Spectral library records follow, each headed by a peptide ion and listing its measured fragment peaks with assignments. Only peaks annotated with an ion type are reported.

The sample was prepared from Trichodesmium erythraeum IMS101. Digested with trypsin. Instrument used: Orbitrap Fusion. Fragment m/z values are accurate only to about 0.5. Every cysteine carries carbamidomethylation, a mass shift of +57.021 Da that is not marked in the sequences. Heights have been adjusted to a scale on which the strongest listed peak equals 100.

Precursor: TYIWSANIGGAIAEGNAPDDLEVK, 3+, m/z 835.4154
129.0	13	y1-H2O
136.0	10	imm Y
159.0	13	imm W
237.1	51	a2
246.1	13	y2
265.1	39	b2
357.1	14	y3-H2O
378.1	13	b3
488.2	11	y4
603.2	21	y5
701.2	13	y6-NH3
718.2	10	y6
753.1	14	b15²⁺
797.3	13	y7-H2O
815.3	100	y7
845.3	16	b17²⁺
886.3	21	y8
887.3	12	y8 iso1
1000.4	13	y9
1008.9	15	b20²⁺
1057.4	34	y10
1058.5	22	y10 iso1
1063.4	12	b10
1257.5	27	y12
1258.3	21	y12 iso1
Estimated confidence: 99%

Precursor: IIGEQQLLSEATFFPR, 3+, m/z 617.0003
175.1	42	y1
199.0	58	a2
227.1	22	b2
272.1	36	y2
419.2	51	y3
541.2	32	b5
556.2	31	b10²⁺
566.2	44	y4
667.3	28	y5
669.3	34	b6
738.3	100	y6
739.4	24	y6 iso1
754.3	16	a7
782.3	65	b7
867.4	24	y7
868.4	24	y15²⁺
954.4	100	y8
955.2	36	y8 iso1
1067.4	33	y9
Estimated confidence: 99%

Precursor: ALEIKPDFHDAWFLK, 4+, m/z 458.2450
129.1	90	y1-H2O
147.0	65	y1
157.0	100	a2
159.0	40	imm W
185.0	19	b2
260.1	41	y2
407.2	28	y3
532.1	15	y8²⁺
638.2	43	y10²⁺
664.3	19	y5
712.2	16	b12²⁺
779.3	34	y6
780.3	22	y6 iso1
Estimated confidence: 99%

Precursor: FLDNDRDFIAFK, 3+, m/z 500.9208
129.1	24	y1-H2O
147.1	69	y1
233.1	100	a2
276.1	21	y2-H2O
294.1	74	y2
365.1	26	y3
448.7	14	y7²⁺
495.1	7	precursor-H2O³⁺
563.2	40	y9²⁺
569.1	9	b9²⁺
620.7	43	y10²⁺
625.4	9	y5
677.3	28	y11²⁺
761.3	22	b6
762.3	11	b6 iso1
876.3	79	b7
877.3	37	b7 iso1
1023.3	8	b8
1207.4	11	b10
Estimated confidence: 99%